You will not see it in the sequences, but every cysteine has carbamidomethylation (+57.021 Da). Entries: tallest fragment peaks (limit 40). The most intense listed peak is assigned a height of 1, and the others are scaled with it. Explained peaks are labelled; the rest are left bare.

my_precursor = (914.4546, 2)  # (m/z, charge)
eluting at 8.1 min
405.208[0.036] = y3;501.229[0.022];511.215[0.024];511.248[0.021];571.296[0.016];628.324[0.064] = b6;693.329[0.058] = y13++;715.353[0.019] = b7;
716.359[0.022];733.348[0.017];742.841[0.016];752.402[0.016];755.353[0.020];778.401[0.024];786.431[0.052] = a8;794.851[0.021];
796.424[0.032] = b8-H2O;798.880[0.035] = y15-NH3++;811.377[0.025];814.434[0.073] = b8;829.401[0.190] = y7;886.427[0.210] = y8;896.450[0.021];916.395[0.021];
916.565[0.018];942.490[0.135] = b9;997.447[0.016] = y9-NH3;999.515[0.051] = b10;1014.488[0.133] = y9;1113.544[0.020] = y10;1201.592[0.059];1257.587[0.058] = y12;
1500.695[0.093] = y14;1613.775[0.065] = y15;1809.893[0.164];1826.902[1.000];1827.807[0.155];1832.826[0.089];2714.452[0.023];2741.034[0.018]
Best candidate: LTLDQGSVQGPPTETER
Certainty: firm, 99%
PTMs: none
Calculated monoisotopic mass: 1826.9010 Da
Precursor error: -3.5 ppm
Share of listed intensity explained: 43%
Bond coverage: 10 of 16
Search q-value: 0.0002
Residues the ladder does not order: L1-T2, P11-E14, T15-R17

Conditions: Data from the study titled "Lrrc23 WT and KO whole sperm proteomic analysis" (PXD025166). Sample origin: Mus musculus. The sample: material: sperm; genotype: wild type; extract: urea lysate, trypsin digest. Protease used: trypsin. Instrument | timsTOF Pro.